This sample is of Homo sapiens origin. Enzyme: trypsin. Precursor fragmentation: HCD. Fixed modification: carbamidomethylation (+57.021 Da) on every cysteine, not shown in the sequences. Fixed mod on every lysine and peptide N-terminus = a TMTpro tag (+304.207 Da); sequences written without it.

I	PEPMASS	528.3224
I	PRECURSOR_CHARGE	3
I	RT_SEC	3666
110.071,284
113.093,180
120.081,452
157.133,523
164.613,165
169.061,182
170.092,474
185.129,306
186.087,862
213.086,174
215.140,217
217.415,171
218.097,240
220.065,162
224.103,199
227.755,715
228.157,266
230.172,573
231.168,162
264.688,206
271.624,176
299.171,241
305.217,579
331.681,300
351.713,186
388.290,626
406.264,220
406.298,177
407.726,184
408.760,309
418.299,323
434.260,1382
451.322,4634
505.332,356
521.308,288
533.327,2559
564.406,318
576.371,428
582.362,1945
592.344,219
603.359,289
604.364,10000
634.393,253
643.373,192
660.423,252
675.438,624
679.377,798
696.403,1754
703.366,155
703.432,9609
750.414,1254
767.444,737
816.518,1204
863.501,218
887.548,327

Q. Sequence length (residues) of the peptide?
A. Its length is 9 residues.

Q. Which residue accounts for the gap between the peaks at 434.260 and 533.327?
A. Delta = 99.067; match: valine (V) (residue mass 99.068).

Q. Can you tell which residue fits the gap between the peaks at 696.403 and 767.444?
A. The spacing of 71.041 matches alanine (A), whose residue mass is 71.037.

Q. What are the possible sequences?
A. EVAVLANMK
Certainty: confident
Could also be: none found

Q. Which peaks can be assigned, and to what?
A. 451.322 (y(1)), 582.362 (y(2)), 696.403 (y(3)), 767.444 (y(4)), 434.260 (b(1)), 533.327 (b(2)), 604.364 (b(3)), 703.432 (b(4)), 816.518 (b(5)), 887.548 (b(6)), 679.377 (y(3)-NH3), 750.414 (y(4)-NH3), 863.501 (y(5)-NH3), 406.264 (a(1)), 505.332 (a(2)), 576.371 (a(3)), 675.438 (a(4)), 157.133 (internal LA-CO), 185.129 (internal LA), 186.087 (internal AN), 299.171 (internal LAN), 305.217 (whole tag)

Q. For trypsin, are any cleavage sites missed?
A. It has none.